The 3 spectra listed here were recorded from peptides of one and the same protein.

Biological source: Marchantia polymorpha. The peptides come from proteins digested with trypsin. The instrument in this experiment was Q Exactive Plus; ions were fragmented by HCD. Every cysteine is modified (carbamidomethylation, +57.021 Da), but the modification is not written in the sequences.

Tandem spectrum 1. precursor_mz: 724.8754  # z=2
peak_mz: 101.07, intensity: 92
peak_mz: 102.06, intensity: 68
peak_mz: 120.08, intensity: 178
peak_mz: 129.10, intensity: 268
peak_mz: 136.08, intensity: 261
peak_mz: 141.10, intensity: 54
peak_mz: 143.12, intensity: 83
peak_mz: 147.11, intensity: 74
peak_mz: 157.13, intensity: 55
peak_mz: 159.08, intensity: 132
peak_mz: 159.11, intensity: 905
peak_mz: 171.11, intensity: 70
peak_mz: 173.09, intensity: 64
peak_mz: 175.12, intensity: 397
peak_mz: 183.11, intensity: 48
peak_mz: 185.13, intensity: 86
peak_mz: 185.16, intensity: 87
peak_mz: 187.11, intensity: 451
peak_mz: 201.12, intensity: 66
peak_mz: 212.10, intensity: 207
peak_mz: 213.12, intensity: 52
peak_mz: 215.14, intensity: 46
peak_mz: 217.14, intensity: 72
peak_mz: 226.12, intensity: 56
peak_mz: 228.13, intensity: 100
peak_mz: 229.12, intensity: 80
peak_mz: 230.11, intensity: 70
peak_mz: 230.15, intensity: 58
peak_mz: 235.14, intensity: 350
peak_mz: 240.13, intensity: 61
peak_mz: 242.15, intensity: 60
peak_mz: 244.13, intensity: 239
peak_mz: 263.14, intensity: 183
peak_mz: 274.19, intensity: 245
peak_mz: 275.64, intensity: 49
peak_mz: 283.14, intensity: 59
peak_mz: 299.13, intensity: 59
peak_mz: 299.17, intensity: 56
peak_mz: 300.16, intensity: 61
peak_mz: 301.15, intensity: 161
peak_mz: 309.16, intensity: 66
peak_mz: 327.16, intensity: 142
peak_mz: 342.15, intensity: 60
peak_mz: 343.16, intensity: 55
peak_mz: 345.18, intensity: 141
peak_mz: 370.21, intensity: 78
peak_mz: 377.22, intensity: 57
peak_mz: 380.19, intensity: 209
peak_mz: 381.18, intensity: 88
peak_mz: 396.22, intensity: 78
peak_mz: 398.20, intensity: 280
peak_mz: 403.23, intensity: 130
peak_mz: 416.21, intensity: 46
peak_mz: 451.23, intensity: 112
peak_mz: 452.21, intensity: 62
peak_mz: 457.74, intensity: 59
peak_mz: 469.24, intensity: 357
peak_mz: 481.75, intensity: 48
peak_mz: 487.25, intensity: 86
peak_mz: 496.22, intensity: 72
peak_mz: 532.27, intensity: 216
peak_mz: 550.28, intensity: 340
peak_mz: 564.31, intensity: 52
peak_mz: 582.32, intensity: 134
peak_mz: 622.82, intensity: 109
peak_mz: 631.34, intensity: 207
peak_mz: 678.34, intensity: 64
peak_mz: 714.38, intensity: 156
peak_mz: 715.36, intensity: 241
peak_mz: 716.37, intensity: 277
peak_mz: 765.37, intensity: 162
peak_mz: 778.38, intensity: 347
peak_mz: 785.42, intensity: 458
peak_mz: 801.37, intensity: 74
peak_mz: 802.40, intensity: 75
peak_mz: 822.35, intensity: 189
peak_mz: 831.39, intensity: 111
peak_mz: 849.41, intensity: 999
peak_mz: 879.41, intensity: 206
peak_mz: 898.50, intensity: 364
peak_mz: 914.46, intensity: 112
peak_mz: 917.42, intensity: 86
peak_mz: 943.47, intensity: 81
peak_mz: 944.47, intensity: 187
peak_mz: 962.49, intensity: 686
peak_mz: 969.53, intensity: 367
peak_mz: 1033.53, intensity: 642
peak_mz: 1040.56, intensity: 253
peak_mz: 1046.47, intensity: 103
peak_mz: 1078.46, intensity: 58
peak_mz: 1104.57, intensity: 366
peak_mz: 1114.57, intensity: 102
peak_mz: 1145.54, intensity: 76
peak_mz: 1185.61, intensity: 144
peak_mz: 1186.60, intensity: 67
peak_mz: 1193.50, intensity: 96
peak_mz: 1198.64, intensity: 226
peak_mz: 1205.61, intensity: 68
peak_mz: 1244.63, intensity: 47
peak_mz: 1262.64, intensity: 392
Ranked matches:
  SVGTAALAM(+15.99)VEEVR	99%
Annotation:
| m/z | ion |
|---|---|
| 102.06 | imm E |
| 157.13 | internal-AL-CO |
| 159.08 | internal-GT |
| 159.11 | a2+ |
| 173.09 | internal-TA |
| 175.12 | y1+ |
| 185.13 | internal-AL |
| 187.11 | b2+ |
| 201.12 | internal-VE-CO |
| 212.10 | internal-GTA-H2O |
| 226.12 | b3-H2O+ |
| 229.12 | internal-VE |
| 230.11 | internal-GTA |
| 244.13 | b3+ |
| 274.19 | y2+ |
| 301.15 | internal-GTAA |
| 327.16 | b4-H2O+ |
| 345.18 | b4+ |
| 398.20 | b5-H2O+ |
| 403.23 | y3+ |
| 416.21 | b5+ |
| 469.24 | b6-H2O+ |
| 481.75 | y8++ |
| 487.25 | b6+ |
| 532.27 | y4+ |
| 582.32 | b7-H2O+ |
| 622.82 | y12-H2O++ |
| 631.34 | y5+ |
| 714.38 | y6-CH4SO+ |
| 716.37 | precursor-NH3++ |
| 778.38 | y6+ |
| 785.42 | y7-CH4SO+ |
| 849.41 | y7+ |
| 898.50 | y8-CH4SO+ |
| 962.49 | y8+ |
| 969.53 | y9-CH4SO+ |
| 1033.53 | y9+ |
| 1040.56 | y10-CH4SO+ |
| 1104.57 | y10+ |
| 1198.64 | y12-CH4SO+ |
| 1205.61 | y11+ |
| 1244.63 | y12-H2O+ |
| 1262.64 | y12+ |

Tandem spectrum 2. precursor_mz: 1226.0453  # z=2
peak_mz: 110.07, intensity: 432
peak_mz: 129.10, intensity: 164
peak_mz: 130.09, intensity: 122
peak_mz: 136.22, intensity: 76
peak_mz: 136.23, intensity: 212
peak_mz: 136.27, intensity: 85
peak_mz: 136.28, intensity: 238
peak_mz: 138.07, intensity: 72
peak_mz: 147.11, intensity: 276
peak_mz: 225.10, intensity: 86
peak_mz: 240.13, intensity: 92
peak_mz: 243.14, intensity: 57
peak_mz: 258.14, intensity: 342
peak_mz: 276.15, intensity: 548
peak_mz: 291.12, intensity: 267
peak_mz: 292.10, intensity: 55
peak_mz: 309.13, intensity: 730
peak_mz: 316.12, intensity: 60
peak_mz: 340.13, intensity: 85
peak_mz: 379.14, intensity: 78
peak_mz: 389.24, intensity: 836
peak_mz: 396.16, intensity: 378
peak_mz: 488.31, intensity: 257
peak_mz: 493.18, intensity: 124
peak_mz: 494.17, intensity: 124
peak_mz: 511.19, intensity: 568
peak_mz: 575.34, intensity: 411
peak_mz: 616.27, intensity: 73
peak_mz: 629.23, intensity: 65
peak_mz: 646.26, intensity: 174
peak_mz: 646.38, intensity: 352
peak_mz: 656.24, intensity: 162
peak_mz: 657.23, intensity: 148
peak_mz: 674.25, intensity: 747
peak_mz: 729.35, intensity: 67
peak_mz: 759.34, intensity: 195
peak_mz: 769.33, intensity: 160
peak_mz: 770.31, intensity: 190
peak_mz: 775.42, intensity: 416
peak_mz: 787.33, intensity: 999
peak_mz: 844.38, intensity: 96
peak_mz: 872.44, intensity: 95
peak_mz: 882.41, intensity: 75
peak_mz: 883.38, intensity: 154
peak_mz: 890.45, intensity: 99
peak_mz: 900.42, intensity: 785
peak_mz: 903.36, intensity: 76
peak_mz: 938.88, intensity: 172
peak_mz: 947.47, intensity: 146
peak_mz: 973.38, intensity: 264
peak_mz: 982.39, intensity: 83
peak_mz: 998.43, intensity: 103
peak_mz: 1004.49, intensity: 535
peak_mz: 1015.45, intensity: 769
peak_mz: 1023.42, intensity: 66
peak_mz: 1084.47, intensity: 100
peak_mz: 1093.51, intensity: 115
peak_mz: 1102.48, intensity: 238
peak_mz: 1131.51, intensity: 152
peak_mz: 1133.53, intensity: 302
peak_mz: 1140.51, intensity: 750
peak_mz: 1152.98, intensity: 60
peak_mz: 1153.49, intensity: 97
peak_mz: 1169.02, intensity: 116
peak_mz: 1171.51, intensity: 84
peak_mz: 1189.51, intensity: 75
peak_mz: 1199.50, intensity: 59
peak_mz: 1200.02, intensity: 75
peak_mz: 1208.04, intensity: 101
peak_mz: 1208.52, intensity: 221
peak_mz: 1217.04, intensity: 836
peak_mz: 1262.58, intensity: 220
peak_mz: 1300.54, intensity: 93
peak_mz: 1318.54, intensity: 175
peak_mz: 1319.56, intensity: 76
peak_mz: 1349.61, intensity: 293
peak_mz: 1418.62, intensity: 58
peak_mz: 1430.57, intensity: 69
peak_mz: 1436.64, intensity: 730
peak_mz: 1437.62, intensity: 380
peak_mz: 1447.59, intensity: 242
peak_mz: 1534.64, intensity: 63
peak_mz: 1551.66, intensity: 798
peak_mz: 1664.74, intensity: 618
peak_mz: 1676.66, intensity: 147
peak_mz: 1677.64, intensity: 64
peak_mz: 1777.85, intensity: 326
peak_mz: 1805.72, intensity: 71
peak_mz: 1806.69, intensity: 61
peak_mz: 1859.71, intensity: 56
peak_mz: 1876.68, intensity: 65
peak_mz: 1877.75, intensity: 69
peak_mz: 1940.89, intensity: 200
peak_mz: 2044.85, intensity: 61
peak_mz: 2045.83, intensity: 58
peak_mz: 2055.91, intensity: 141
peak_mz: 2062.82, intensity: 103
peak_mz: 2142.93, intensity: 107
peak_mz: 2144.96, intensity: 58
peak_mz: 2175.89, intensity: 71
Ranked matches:
  NGHSDYLLDSSEEGGDEASVIEK	99%
Annotation:
| m/z | ion |
|---|---|
| 110.07 | imm H |
| 129.10 | y1-H2O+ |
| 130.09 | y1-NH3+ |
| 147.11 | y1+ |
| 225.10 | internal-HS |
| 243.14 | internal-IE |
| 258.14 | y2-H2O+ |
| 276.15 | y2+ |
| 291.12 | b3-H2O+ |
| 292.10 | b3-NH3+ |
| 309.13 | b3+ |
| 316.12 | internal-EEG |
| 340.13 | internal-HSD |
| 379.14 | b4-NH3+ |
| 389.24 | y3+ |
| 396.16 | b4+ |
| 488.31 | y4+ |
| 493.18 | b5-H2O+ |
| 494.17 | b5-NH3+ |
| 511.19 | b5+ |
| 575.34 | y5+ |
| 646.26 | a6+ |
| 646.38 | y6+ |
| 656.24 | b6-H2O+ |
| 657.23 | b6-NH3+ |
| 674.25 | b6+ |
| 759.34 | a7+ |
| 769.33 | b7-H2O+ |
| 770.31 | b7-NH3+ |
| 775.42 | y7+ |
| 787.33 | b7+ |
| 872.44 | y8-H2O+ |
| 882.41 | b8-H2O+ |
| 890.45 | y8+ |
| 900.42 | b8+ |
| 903.36 | b17++ |
| 938.88 | b18++ |
| 947.47 | y9+ |
| 973.38 | b19-H2O++ |
| 982.39 | b19++ |
| 1004.49 | y10+ |
| 1015.45 | b9+ |
| 1084.47 | b10-H2O+ |
| 1102.48 | b10+ |
| 1131.51 | y21-H2O++ |
| 1133.53 | y11+ |
| 1140.51 | y21++ |
| 1152.98 | b22++ |
| 1169.02 | y22++ |
| 1171.51 | b11-H2O+ |
| 1189.51 | b11+ |
| 1217.04 | precursor-H2O++ |
| 1262.58 | y12+ |
| 1300.54 | b12-H2O+ |
| 1318.54 | b12+ |
| 1349.61 | y13+ |
| 1418.62 | y14-H2O+ |
| 1430.57 | b13-NH3+ |
| 1436.64 | y14+ |
| 1447.59 | b13+ |
| 1534.64 | y15-NH3+ |
| 1551.66 | y15+ |
| 1664.74 | y16+ |
| 1676.66 | b16+ |
| 1777.85 | y17+ |
| 1805.72 | b17+ |
| 1859.71 | b18-NH3+ |
| 1940.89 | y18+ |
| 2044.85 | b20-H2O+ |
| 2045.83 | b20-NH3+ |
| 2055.91 | y19+ |
| 2142.93 | y20+ |

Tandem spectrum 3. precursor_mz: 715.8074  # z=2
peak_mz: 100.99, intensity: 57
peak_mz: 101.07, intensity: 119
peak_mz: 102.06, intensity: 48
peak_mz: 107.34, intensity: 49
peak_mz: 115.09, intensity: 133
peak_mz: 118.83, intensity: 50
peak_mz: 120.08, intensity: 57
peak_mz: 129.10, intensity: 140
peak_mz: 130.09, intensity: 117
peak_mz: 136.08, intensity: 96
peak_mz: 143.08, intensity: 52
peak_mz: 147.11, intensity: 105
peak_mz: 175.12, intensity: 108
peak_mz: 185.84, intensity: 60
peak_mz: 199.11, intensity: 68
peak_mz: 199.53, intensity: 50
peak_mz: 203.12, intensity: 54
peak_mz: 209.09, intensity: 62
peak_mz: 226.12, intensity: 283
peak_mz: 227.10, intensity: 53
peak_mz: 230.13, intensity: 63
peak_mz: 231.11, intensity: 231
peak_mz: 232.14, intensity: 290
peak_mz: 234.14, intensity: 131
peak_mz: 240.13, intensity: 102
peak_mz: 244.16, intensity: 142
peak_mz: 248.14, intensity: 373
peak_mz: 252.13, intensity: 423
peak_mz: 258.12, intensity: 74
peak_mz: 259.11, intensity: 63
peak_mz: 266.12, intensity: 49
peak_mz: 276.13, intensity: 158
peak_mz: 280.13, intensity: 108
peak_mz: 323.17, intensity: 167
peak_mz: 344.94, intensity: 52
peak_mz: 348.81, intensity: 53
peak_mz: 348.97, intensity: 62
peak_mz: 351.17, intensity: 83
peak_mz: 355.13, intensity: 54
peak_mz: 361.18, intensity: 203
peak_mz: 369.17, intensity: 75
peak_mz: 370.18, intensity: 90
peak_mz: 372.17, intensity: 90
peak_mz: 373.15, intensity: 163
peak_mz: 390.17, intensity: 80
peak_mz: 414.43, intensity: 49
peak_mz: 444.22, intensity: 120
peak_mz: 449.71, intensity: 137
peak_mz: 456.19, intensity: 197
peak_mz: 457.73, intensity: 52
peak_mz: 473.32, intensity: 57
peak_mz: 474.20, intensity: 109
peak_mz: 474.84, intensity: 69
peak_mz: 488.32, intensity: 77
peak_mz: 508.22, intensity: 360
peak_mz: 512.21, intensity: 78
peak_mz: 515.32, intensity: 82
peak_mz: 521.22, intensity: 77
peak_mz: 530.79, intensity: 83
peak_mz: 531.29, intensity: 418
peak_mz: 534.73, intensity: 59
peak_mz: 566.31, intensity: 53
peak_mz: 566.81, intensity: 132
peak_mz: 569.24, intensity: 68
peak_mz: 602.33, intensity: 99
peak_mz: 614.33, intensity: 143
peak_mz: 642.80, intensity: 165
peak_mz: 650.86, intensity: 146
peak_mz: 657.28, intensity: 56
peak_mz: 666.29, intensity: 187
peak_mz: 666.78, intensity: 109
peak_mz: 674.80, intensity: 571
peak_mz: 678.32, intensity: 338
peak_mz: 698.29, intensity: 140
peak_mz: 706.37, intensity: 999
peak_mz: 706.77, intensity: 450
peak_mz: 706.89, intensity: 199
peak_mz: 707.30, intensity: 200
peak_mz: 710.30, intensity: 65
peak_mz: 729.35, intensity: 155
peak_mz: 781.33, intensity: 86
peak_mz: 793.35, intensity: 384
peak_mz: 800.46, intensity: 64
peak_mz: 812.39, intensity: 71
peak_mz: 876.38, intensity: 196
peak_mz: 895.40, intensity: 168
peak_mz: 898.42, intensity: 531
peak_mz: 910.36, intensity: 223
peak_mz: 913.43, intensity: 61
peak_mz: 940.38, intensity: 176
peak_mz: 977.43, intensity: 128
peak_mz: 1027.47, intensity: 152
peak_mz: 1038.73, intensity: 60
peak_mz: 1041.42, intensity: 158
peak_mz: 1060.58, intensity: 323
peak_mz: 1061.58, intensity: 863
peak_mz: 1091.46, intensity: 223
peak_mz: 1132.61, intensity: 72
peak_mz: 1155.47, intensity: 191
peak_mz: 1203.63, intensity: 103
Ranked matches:
  QFNTM(+15.99)DGIM(+15.99)EGR	99%
Annotation:
| m/z | ion |
|---|---|
| 101.07 | a1+ |
| 102.06 | imm E |
| 120.08 | imm F |
| 175.12 | y1+ |
| 232.14 | y2+ |
| 248.14 | a2+ |
| 258.12 | b2-H2O+ |
| 259.11 | b2-NH3+ |
| 276.13 | b2+ |
| 361.18 | y3+ |
| 372.17 | b3-H2O+ |
| 373.15 | b3-NH3+ |
| 390.17 | b3+ |
| 444.22 | y4-CH4SO+ |
| 474.20 | b4-NH3+ |
| 508.22 | y4+ |
| 512.21 | y9-H2O++ |
| 521.22 | y9++ |
| 569.24 | y10-H2O++ |
| 614.33 | y6-CH4SO+ |
| 678.32 | y6+ |
| 707.30 | precursor-NH3++ |
| 729.35 | y7-CH4SO+ |
| 793.35 | y7+ |
| 876.38 | y8-CH4SO+ |
| 940.38 | y8+ |
| 977.43 | y9-CH4SO+ |
| 1041.42 | y9+ |
| 1155.47 | y10+ |
Looks chimeric with: EPAAPYERPALSK [z=2] - y1+ 147.11, b2+ 227.10, y2+ 234.14, b4+ 369.17, y5+ 515.32, y7+ 800.46, y9+ 1060.58

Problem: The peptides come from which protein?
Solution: H(+)-exporting diphosphatase (AXG93_4689s1650, A0A176WKK0).

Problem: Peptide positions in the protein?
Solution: NGHSDYLLDSSEEGGDEASVIEK (49-71), SVGTAALAMVEEVR (595-608), QFNTMDGIMEGR (610-621).

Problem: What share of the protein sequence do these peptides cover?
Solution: 6% of the protein: 49 of 766 residues.